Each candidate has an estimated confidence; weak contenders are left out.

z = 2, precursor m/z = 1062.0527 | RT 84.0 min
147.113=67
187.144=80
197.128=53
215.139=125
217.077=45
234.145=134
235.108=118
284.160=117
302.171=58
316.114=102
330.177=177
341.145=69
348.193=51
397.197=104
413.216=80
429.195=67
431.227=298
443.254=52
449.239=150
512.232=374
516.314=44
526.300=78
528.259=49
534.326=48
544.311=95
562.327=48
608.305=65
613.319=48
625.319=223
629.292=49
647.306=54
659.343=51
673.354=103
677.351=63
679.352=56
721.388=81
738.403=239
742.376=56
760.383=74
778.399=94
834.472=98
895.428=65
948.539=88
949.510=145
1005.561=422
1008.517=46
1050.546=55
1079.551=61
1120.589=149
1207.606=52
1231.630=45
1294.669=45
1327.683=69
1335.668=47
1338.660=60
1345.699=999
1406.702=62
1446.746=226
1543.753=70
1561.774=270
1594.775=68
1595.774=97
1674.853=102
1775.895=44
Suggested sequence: FSLTLDTPQDGPILIDYSK - firm, 99%
PTMs: none | Mass error: +3.5 ppm | Backbone bonds with an ion: 14 of 18 | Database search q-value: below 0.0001 | Source protein: Glucose-6-phosphate isomerase (100115189, A0A7M6UW58) | Position in protein: 43-61 | Observed mass: 2122.091 Da | Order not fixed by the main ion series: F1-S2, P8-Q9, P12-I13, D16-Y17
Labelled peaks: 147.113 y1, 187.144 internal LT-CO, 197.128 internal LT-H2O, 215.139 internal LT, 234.145 y2, 235.108 b2, 284.160 internal SLT-H2O, 302.171 internal SLT, 341.145 internal PQD, 348.193 b3, 431.227 b4-H2O, 449.239 b4, 512.232 y4, 534.326 a5, 544.311 b5-H2O, 562.327 b5, 608.305 internal PQDGPI, 625.319 y5, 659.343 b6-H2O, 673.354 y12 2+, 677.351 b6, 738.403 y6, 760.383 b7-H2O, 778.399 b7, 948.539 y8, 1005.561 y9, 1120.589 y10, 1231.630 y11-NH3, 1327.683 y12-H2O, 1345.699 y12, 1446.746 y13, 1543.753 y14-H2O, 1561.774 y14, 1674.853 y15, 1775.895 y16

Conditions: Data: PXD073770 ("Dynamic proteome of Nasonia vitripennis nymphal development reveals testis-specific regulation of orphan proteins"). The sample comes from Nasonia vitripennis. Peptides were generated by digestion with trypsin. Acquired on Q Exactive HF.